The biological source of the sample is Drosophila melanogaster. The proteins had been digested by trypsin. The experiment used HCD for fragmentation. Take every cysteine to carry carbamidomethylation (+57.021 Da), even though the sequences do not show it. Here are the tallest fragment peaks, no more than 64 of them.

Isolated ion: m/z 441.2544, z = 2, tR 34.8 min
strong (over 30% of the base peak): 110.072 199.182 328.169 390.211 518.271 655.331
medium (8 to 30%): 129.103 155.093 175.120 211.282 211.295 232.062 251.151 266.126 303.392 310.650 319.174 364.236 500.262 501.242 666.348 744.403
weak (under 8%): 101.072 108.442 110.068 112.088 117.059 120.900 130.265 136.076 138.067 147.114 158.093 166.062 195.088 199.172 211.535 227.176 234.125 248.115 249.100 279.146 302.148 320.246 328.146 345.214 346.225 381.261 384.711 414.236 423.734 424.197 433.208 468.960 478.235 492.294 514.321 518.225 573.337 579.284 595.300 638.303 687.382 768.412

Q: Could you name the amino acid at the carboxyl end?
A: The residue is arginine (R).

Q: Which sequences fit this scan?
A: LIHQASGR (0.99)

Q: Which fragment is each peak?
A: {"immonium Q": 101.072, "immonium H": 110.072, "immonium R-NH3": 112.088, "y1-NH3": 158.093, "y1": 175.120, "a2": 199.182, "b2": 227.176, "internal-IH": 251.151, "internal-HQ": 266.126, "y3-NH3": 302.148, "y3": 319.174, "y6++": 328.169, "b3-H2O": 346.225, "b3": 364.236, "y7++": 384.711, "y4": 390.211, "internal-HQAS": 424.197, "b4": 492.294, "y5-H2O": 500.262, "y5-NH3": 501.242, "y5": 518.271, "y6-NH3": 638.303, "y6": 655.331, "y7": 768.412}

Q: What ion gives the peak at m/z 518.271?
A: mz=518.271; ion=y5; description=the last 5 residues (QASGR), charge 1+